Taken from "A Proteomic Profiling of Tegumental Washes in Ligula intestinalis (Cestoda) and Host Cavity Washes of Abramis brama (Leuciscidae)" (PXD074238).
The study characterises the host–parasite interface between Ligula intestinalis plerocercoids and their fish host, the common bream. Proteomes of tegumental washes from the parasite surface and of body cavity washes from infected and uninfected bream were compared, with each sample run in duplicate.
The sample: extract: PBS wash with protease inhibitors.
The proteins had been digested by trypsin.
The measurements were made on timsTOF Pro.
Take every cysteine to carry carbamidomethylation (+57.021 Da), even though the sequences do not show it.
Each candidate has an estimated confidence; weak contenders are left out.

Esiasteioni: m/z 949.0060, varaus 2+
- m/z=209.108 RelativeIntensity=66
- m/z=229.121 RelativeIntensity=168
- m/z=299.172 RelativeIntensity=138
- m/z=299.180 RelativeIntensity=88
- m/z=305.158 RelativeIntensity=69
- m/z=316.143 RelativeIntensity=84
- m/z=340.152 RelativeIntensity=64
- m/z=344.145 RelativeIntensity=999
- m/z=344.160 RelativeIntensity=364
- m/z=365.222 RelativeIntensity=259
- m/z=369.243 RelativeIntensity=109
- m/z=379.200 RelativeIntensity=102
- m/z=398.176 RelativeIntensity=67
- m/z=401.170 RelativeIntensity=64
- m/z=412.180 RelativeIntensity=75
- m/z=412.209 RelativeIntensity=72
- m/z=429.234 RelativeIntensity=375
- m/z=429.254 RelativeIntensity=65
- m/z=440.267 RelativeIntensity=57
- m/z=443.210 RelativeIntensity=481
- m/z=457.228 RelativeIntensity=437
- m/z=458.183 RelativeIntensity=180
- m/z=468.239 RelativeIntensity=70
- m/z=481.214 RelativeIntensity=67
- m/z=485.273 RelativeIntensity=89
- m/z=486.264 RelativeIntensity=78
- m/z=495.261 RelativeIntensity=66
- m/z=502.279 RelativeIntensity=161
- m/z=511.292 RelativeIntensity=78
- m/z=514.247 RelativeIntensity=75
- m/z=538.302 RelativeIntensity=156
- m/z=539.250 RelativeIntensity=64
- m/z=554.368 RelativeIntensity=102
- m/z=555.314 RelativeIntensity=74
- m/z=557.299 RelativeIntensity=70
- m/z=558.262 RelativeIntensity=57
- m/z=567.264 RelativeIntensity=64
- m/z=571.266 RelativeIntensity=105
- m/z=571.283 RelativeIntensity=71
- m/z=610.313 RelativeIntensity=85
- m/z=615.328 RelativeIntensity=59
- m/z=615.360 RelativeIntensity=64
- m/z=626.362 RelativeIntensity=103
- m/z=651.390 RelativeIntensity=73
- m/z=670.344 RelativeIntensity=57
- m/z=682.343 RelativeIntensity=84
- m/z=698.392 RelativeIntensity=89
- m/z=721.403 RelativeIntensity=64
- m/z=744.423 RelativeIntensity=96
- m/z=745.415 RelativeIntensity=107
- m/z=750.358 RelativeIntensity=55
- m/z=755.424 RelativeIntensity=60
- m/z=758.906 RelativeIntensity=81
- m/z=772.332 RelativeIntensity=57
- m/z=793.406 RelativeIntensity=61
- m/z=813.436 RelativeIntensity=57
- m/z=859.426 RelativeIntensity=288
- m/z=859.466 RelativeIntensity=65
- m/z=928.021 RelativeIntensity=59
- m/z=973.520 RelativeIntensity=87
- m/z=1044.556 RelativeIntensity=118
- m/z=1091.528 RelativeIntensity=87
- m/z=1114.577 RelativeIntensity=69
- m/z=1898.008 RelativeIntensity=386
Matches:
  IDDLVGGLAALS[Formyl]ELHAFK (85%)
PTMs: formylation on S12; Molecular formula: C86H137N21O27; Matched intensity: 37%; Bond coverage: 9 of 17; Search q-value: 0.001; Measured neutral mass: 1895.997 Da; Order not fixed by the main ion series: I1-D2, V5-G7, A9-L11, S12-E13, A16-K18
Peaks accounted for: 229.121: b2, 299.172: int. GGLA, 344.145: b3, 365.222: y3, 429.234: a4, 457.228: b4, 502.279: y4, 615.360: y5, 670.344: b7, 793.406: b16-H2O(2+), 859.426: y7, 1114.577: y10